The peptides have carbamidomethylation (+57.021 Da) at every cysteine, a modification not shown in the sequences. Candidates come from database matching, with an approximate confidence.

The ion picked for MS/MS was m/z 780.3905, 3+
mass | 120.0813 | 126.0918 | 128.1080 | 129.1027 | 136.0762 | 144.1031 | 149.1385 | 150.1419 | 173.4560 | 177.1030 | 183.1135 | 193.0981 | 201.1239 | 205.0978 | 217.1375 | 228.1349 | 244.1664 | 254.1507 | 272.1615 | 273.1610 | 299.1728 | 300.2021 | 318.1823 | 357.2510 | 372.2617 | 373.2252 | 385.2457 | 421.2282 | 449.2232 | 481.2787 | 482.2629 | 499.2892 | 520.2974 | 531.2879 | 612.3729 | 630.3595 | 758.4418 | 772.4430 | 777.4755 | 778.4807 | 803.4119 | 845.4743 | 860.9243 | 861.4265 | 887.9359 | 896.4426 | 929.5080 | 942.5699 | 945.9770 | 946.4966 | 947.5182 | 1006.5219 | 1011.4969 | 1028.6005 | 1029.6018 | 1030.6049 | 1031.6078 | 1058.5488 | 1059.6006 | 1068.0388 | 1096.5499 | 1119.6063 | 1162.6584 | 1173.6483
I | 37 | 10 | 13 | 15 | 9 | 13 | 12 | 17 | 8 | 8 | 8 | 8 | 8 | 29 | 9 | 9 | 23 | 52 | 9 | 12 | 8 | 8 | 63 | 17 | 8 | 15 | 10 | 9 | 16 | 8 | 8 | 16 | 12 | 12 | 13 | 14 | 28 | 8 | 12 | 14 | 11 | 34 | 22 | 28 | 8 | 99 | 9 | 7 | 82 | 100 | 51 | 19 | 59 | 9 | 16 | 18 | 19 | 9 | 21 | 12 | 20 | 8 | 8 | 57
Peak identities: 120.0813 (Imm-F) | 129.1027 (y1-H2O) | 177.1030 (a2) | 205.0978 (b2) | 244.1664 (y2) | 318.1823 (b3) | 372.2617 (y3) | 421.2282 (a4) | 449.2232 (b4) | 803.4119 (y13++) | 860.9243 (y14++) | 861.4265 (y14++ 13C) | 887.9359 (y15-NH3++) | 896.4426 (y15++) | 945.9770 (y16++) | 1006.5219 (y8) | 1011.4969 (y17++) | 1068.0388 (y18++) | 1096.5499 (y19++) | 1119.6063 (y9)
Assignment: FGLMVADENDKITEFQEKPK - 99%
PTMs: none; Formula: C104H163N25O34S; Mass error: -0.8 ppm; Share of listed intensity explained: 43%; Bonds covered: 11 of 19; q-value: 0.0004

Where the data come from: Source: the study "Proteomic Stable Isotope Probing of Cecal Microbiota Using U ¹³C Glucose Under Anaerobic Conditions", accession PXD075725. Experimental condition: organism: mouse cecal microbiota; treatment: 100% U-13C glucose labelling; medium: deoxygenated M9 medium with 0.3 g/L sodium thioglycolate; setting: anaerobic incubation. Protease used: trypsin. Spectra from Orbitrap Fusion Lumos, fragmentation method HCD.